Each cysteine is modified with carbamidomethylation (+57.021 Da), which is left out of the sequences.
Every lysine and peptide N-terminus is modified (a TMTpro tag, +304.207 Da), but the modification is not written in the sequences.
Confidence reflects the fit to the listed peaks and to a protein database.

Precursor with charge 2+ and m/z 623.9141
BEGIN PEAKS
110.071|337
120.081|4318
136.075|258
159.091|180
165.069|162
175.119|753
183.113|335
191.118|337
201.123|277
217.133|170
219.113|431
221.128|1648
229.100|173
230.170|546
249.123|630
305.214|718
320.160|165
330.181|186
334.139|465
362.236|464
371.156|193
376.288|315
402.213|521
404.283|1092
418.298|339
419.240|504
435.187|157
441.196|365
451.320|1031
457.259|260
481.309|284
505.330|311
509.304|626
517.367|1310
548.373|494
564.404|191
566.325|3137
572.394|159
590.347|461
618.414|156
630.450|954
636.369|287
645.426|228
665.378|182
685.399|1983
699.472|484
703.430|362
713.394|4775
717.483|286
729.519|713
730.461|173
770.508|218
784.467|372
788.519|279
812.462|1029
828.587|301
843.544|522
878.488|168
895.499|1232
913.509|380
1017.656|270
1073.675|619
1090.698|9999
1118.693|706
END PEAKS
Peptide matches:
1. VLIVVPFR (prob. 0.99)
Formula: C55[13C]7H104N12[15N]2O12; Monoisotopic mass: 1245.8134 Da; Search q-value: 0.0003; Protein match: U3 small nucleolar RNA-associated protein 25 homolog (Utp25, Q8BTT6); Observed mass: 1245.814 Da
Annotated peaks: 120.081 = immonium F | 175.119 = y1 | 305.214 = tag ion | 376.288 = a1 | 402.213 = y3-NH3 | 404.283 = b1 | 419.240 = y3 | 517.367 = b2 | 630.450 = b3 | 729.519 = b4 | 730.461 = y6 | 828.587 = b5 | 843.544 = y7

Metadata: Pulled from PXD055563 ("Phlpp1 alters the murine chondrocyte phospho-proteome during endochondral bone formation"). Taxonomy: Mus musculus. Sample conditions: material: chondrocytes; extract: total protein (unenriched); fraction: 03. The digestion used trypsin. The instrument was Orbitrap Fusion Lumos.